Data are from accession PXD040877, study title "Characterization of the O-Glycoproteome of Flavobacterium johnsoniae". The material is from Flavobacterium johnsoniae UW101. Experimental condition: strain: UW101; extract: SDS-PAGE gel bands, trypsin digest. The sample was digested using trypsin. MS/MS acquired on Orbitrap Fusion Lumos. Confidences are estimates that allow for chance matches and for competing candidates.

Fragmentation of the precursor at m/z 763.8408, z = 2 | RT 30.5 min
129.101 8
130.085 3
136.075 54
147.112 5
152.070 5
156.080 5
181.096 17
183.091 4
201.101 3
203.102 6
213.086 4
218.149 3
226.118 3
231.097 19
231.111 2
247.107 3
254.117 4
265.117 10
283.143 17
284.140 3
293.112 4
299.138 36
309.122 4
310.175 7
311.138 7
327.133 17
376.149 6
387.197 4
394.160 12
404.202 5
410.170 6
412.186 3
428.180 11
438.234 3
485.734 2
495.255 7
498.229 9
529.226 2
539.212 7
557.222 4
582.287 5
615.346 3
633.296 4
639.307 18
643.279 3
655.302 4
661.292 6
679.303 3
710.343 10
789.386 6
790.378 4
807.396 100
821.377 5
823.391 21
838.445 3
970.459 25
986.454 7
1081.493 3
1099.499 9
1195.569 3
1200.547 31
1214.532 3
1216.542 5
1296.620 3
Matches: not identified